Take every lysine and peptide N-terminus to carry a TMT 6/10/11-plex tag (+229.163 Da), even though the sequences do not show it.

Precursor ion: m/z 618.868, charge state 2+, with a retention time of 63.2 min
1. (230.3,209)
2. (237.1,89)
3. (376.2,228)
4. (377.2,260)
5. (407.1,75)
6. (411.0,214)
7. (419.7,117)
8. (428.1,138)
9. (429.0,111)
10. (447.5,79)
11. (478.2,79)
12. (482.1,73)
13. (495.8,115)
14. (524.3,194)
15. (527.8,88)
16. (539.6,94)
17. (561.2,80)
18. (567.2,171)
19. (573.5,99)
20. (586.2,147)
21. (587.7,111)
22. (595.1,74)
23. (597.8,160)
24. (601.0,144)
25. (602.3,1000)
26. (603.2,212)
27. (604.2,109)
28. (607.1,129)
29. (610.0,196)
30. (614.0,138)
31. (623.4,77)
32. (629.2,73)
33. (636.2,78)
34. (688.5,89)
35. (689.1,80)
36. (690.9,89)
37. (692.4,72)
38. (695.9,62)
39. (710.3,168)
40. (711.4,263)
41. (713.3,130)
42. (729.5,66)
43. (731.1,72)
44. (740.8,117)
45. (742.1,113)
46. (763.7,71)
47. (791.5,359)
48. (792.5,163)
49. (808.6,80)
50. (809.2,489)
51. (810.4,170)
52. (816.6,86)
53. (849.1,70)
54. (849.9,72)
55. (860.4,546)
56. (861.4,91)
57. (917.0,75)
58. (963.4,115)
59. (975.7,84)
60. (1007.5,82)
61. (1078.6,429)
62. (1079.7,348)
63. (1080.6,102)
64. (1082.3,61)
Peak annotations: 428.1 [y4]; 713.3 [y7 +VSV]; 860.4 [y8 +F]; 377.2 [b1 +F]; 524.3 [b2 +F]; 623.4 [b3 +V]; 710.3 [b4 +S]; 809.2 [b5 +V]; 963.4 [b7 +PG]; 692.4 [b4-H2O]; 791.5 [b5-H2O]; 595.1 [a3]; 610.0 [prec-H2O^2+]; 792.5 [b5-H2O iso1]; 810.4 [b5 iso1]; 861.4 [y8 iso1]
Candidate peptides:
#1 FFVSVPGVR	99%
Calculated monoisotopic mass: 1235.7229 Da
Intensity explained: 32%
From protein: Zinc finger protein 669 (ZNF669, Q96BR6)
Protein positions: 230-238
Observed mass: 1235.721 Da
Order taken from the database: P6-G7, V8-R9

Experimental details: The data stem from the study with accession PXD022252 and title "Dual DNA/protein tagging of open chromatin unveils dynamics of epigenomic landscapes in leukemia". Source species: Homo sapiens. Sample details: material: nuclear lysate; extract: streptavidin enrichment of biotin-tagged chromatin proteins. The protein sample was treated with trypsin for digestion. Which instrument and fragmentation? LTQ Orbitrap and CID. Expect fragment mass errors of up to 0.5 m/z.